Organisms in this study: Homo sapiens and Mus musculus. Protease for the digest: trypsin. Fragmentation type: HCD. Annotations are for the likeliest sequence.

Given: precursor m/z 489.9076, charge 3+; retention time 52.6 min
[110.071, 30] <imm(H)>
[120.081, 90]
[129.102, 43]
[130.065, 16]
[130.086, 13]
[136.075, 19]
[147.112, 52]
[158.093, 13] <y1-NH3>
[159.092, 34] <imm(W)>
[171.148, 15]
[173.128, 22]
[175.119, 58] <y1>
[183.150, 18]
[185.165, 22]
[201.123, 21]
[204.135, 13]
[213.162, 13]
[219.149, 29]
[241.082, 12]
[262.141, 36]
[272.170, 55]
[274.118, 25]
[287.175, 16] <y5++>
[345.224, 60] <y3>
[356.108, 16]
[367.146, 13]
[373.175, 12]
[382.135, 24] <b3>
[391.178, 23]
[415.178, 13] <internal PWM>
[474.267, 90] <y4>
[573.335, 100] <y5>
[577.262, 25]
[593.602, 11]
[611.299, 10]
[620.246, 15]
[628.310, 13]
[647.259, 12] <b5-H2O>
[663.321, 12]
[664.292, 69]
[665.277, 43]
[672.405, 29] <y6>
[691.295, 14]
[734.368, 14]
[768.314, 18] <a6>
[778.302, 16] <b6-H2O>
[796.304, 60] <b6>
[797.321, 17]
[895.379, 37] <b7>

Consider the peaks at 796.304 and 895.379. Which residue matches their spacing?
A residue mass of 99.068, that of valine (V), matches the observed gap of 99.075.

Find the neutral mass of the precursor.
The neutral mass is 1466.701 Da, from (m/z − 1.00728) × 3.

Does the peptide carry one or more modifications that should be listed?
No, none.

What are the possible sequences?
#1 EDHPWMVVEGIR (prob. 99%)

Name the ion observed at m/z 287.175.
You are looking at y5++ at m/z 287.175, which corresponds to the last 5 residues (VEGIR), charge 2+.

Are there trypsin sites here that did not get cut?
Missed sites: 0.